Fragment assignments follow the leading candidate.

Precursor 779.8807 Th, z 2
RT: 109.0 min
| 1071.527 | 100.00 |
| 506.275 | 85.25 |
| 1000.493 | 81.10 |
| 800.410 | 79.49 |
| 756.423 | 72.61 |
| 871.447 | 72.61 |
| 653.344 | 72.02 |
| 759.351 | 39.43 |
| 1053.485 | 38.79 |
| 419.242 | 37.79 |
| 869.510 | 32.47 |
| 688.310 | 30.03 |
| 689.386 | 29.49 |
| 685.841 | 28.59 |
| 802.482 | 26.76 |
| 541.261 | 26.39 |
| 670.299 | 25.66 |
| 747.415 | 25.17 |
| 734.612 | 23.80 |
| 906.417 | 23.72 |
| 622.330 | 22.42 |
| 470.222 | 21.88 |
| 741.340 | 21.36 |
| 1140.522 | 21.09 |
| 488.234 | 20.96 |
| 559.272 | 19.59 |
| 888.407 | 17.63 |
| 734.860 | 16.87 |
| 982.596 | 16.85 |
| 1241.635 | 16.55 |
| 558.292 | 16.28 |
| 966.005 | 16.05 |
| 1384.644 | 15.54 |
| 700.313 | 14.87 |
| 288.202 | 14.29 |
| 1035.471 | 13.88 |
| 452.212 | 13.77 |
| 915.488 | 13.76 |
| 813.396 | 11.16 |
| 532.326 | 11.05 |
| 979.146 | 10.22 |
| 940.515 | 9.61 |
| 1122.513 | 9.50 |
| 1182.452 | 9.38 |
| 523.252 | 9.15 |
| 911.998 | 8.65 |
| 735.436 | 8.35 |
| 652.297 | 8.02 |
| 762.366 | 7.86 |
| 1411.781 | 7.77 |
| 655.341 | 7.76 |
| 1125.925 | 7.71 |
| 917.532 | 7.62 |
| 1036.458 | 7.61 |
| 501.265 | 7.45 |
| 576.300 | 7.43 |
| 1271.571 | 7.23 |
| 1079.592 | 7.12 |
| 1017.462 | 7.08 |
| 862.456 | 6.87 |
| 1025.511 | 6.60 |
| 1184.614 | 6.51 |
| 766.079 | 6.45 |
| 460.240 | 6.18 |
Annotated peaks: 288.202 -> y2 | 419.242 -> y3 | 460.240 -> a5 | 470.222 -> b5-H2O | 488.234 -> b5 | 506.275 -> y4 | 541.261 -> b6-H2O | 559.272 -> b6 | 653.344 -> y5 | 670.299 -> b7-H2O | 685.841 -> y12^2 | 688.310 -> b7 | 741.340 -> b8-H2O | 759.351 -> b8 | 800.410 -> y6 | 871.447 -> y7 | 888.407 -> b9-H2O | 906.417 -> b9 | 1000.493 -> y8 | 1035.471 -> b10-H2O | 1053.485 -> b10 | 1071.527 -> y9 | 1122.513 -> b11-H2O | 1140.522 -> b11 | 1184.614 -> y10 | 1241.635 -> y11 | 1271.571 -> b12 | 1384.644 -> b13
Leading candidate: TSEGLAEAFFSMIR (confidence 0.99)
Modifications: none | Formula: C69H107N17O22S | Calculated mass: 1557.7497 Da | Precursor mass error: -1.8 ppm | Intensity explained: 65% | Bonds covered: 12 of 13

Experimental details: Digestion was done with trypsin. Recorded with CID fragmentation (instrument: LTQ Orbitrap Velos).